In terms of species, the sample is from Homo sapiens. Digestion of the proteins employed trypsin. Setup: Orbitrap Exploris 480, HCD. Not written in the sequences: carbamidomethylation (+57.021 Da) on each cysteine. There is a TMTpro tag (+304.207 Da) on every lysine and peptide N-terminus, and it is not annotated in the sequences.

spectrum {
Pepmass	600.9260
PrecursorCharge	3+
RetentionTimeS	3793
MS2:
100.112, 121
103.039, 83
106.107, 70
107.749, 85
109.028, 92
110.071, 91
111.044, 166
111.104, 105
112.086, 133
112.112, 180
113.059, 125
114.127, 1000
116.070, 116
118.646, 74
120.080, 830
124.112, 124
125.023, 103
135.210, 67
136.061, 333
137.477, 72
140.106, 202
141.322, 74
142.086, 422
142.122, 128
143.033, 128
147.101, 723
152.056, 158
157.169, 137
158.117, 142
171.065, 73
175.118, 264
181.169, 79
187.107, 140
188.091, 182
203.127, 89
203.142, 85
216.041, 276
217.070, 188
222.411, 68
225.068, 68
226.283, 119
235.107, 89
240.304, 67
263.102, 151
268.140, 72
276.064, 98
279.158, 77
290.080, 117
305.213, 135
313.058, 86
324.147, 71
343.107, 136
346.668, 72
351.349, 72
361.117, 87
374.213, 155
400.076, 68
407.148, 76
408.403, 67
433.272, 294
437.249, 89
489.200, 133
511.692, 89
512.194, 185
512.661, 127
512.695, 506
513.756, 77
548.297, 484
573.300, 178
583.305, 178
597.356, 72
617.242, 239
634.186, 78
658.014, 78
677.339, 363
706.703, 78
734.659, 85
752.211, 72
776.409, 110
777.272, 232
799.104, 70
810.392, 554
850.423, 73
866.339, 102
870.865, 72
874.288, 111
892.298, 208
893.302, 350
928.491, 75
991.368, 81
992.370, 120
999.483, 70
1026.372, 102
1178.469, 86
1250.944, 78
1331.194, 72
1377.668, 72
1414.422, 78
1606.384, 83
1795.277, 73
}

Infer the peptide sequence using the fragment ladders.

The 3+ precursor at m/z 600.9260 corresponds to a neutral mass of 1799.756 Da.

y series (read from the C-terminus; start 19.018, water plus a proton):
y1 175.118: +156.100 = R
y3 374.213: +199.095 = a gap that could be A + Q
y4 617.242: +243.029 = Y(+79.97)
y5 777.272: +160.030 = C(+57.02)
y6 892.298: +115.026 = D
y7 991.368: +99.070 = V
Step from the last y ion to MH+: 809.40 = unidentified residues

b ions, from the N-terminus, starting at a proton (1.007):
b1 433.272: +432.265 = Q with the terminal +304.21
b2 548.297: +115.025 = D
b4 810.392: +262.095 = a gap that could be D + F, or M + M

These singly charged ions give only part of the sequence: QD[262.095 Da]VDCY(ph)[199.095 Da]R.

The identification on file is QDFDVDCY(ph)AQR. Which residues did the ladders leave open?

Gap 262.095 -> FD (262.095)
Gap 199.095 -> AQ (199.096)
Calculated mass 1799.751 Da; observed 1799.756 Da.

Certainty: almost certain, 99%
Identified fragments:
175.118,y(1)
374.213,y(3)
617.242,y(4)
777.272,y(5)
892.298,y(6)
991.368,y(7)
433.272,b(1)
548.297,b(2)
810.392,b(4)
874.288,y(6)-H2O
112.086,Imm-R-NH3
120.080,Imm-F
216.041,Imm-Y(ph)
305.213,tag ion